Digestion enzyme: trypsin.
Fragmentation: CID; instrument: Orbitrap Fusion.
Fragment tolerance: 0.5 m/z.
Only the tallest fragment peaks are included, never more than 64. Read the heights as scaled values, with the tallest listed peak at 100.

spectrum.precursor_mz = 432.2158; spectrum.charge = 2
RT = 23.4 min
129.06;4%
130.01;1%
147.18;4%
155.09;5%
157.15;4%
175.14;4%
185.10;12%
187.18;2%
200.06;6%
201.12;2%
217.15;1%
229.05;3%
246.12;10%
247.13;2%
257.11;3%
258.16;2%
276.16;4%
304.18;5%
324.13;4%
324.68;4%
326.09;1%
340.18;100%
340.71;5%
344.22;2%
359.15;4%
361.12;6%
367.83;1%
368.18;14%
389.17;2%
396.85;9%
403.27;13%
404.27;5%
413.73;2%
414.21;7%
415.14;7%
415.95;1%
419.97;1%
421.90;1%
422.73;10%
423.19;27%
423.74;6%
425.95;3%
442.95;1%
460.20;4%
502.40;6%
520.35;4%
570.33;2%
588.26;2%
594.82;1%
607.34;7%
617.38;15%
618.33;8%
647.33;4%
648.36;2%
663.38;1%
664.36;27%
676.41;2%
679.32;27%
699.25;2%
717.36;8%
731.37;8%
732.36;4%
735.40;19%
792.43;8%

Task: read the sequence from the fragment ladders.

Neutral precursor mass: 862.417 Da, from m/z 432.2158 at charge 2+.

Here is the y series, read from the C-terminus and starting from water plus a proton (19.018):
y1 147.18: +128.16 = K/Q
y2 276.16: +128.98 = E
y4 520.35: +244.19 = maybe D + E, or F + P, or L/I + M, or M(+15.99) + P; order not shown
y5 607.34: +86.99 = S
y6 664.36: +57.02 = G
y7 735.40: +71.04 = A
y8 792.43: +57.03 = G
Going from the last y ion to the whole peptide (MH+): 70.99 = A

Take a proton (1.007) as the start and read the b series from the N-terminus:
b ion 129.06: +128.05 = maybe K/Q, or A + G; order not shown
b ion 200.06: +71.00 = A
b ion 257.11: +57.05 = G
b ion 344.22: +87.11 = S
b ion 588.26: +244.04 = maybe D + E, or F + P, or L/I + M, or M(+15.99) + P; order not shown
b ion 717.36: +129.10 = E
Delta mass, final b ion to full peptide (MH+ minus water): 128.05 = K/Q

Sequence with mass gaps: AGAGS[gap 244.04]E(K/Q).

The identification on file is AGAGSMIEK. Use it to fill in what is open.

MI accounts for the 244.04 gap (calc. 244.125).
Calculated mass 862.422 Da; observed 862.417 Da.

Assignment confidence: 99%
Peak identities: 664.36: y6+ | 423.19: parent-H2O++ | 735.40: y7+ | 368.18: y7++ | 396.85: y8++ | 792.43: y8+ | 717.36: b8+ | 607.34: y5+ | 200.06: b3+ | 304.18: y5++ | 520.35: y4+ | 129.06: b2+ | 276.16: y2+ | 147.18: y1+ | 647.33: y6-NH3+ | 257.11: b4+ | 344.22: b5+ | 699.25: b8-H2O+ | 588.26: b7+